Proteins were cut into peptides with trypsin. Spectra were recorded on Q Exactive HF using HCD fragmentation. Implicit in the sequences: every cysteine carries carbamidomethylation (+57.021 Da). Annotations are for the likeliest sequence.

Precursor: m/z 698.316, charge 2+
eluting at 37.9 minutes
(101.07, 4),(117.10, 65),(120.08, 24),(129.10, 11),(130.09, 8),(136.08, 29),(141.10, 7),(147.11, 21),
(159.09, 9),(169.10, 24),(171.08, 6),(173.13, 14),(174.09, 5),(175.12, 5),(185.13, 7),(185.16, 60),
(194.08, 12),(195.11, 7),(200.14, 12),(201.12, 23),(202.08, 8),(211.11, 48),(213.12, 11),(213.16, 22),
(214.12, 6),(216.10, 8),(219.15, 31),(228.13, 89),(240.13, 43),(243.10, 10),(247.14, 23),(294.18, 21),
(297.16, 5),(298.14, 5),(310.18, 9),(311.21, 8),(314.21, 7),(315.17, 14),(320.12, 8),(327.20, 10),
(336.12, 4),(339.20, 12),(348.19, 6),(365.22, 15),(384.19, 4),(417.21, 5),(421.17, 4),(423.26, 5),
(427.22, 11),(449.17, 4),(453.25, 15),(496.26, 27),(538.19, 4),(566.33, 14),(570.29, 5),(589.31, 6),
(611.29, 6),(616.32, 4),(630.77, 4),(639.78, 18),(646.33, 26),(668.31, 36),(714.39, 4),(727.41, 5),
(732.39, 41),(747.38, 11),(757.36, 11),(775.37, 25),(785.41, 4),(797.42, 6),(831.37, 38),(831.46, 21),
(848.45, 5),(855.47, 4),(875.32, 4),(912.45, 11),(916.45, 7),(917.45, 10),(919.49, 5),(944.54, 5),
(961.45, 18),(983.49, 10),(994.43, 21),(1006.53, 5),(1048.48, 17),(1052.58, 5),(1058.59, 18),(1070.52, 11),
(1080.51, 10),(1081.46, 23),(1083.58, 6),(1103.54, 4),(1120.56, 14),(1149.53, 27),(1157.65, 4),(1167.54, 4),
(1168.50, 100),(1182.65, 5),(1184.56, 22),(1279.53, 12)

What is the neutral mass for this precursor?
1394.617 Da; that is (m/z − 1.00728) times 2.

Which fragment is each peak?
y1 +K 147.11, y2 +F 294.18, y3 +A 365.22, y4 +M 496.26, y5 +D 611.29, y6 +G 668.31, y7 +Y 831.37, y8 +Y 994.43, y9 +S 1081.46, y10 +S 1168.50, b2 +VQ 228.13, b3 +S 315.17, y1-H2O 129.10, y1-NH3 130.09, y3-NH3 348.19, y11-NH3 1279.53, y11-H2O++ 639.78, b2-NH3 211.11, b3-H2O 297.16, b3-NH3 298.14, b4-H2O 384.19, a2 200.14, YGD internal 336.12, immonium Q 101.07, immonium F 120.08, immonium Y 136.08

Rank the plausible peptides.
#1 VQSSYYGDMAFK | 0.99

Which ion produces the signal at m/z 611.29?
m/z 611.29 = y5; the last 5 residues (DMAFK), charge 1+.

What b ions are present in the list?
b2 and b3.

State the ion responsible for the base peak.
The peak at m/z 1168.50 is y10: the last 10 residues (SSYYGDMAFK), charge 1+.

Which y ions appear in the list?
y1, y2, y3, y4, y5, y6, y7, y8, y9 and y10.